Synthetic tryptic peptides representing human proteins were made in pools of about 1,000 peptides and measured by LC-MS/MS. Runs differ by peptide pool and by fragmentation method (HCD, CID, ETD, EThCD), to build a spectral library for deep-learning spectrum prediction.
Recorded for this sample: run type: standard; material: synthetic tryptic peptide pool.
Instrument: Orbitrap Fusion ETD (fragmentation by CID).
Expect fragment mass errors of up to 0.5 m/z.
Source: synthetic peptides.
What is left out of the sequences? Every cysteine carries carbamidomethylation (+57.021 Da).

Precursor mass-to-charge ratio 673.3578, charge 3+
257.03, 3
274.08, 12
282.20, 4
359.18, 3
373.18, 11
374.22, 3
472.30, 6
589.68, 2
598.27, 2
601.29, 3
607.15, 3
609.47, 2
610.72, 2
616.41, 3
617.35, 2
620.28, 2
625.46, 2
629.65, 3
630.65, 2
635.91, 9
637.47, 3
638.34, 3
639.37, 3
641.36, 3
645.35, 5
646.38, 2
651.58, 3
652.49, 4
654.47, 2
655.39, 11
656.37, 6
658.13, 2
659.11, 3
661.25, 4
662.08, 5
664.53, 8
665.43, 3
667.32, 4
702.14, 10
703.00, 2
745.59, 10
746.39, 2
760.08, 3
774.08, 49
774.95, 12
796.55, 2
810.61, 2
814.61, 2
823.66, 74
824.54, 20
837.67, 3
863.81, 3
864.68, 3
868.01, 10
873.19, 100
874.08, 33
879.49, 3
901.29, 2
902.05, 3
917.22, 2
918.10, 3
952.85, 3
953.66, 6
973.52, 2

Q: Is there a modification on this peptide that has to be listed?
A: No, none to report.

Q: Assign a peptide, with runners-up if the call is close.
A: ICVVGSGPAGFYTAQHLLK
Conf.: 99%

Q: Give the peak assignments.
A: 274.08 -> b2, 373.18 -> y3 or b3, 472.30 -> b4, 635.91 -> y18+++, 638.34 -> y5, 655.39 -> b13++ or b7-H2O, 702.14 -> y13++, 745.59 -> y14++, 774.08 -> y15++, 810.61 -> y7, 823.66 -> y16++ or b16++, 873.19 -> y17++, 973.52 -> y8